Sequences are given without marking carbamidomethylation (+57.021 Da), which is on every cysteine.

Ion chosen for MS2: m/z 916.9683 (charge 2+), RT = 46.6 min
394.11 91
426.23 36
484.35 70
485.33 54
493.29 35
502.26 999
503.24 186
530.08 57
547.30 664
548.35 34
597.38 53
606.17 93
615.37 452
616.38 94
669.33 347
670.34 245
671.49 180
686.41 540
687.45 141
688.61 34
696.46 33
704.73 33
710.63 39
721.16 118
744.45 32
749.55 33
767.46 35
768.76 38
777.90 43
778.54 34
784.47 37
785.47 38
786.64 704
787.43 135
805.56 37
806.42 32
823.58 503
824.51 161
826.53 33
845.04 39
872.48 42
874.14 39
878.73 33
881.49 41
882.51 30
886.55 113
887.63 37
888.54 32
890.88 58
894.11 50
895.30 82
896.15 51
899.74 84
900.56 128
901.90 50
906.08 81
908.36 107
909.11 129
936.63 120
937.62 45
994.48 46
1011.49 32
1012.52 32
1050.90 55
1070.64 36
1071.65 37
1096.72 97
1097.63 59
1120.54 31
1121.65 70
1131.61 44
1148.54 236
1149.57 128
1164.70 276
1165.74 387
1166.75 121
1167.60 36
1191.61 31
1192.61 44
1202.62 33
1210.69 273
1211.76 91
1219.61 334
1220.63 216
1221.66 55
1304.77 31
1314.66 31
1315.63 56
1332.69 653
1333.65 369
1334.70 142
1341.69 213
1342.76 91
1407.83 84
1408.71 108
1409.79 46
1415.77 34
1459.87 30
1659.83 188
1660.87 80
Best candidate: VGIRPGQLVEDYMAER
Confidence: 0.85
Modifications: none
Monoisotopic mass: 1831.9251 Da
Precursor mass error: -1.6 ppm
Backbone bonds with an ion: 3 of 15
Source protein: NADH dehydrogenase [ubiquinone] 1 alpha subcomplex assembly factor 3 (Tb11.01.1500, Q383V4)
Position in protein: 64-79
Protein's organism: Trypanosoma brucei
Residues the ladder does not order: V1-R4, P5-E10, Y12-R16
Fragment ions: 426.23 b4 | 669.33 y5 | 784.47 y6 | 895.30 y7-H2O | 896.15 y7-H2O M+1 | 994.48 y8-H2O | 1164.70 b11 | 1407.83 y12 | 1659.83 y14-NH3 | 1660.87 y14-NH3 M+1

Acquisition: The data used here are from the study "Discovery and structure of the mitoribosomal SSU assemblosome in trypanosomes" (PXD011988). Source species: Trypanosoma brucei brucei TREU927. Experimental condition: strain: TREU927; material: affinity-purified mitoribosomal small subunit assembly intermediate. enzyme=trypsin. Recorded on LTQ Orbitrap Elite. Fragment m/z values are accurate only to about 0.5.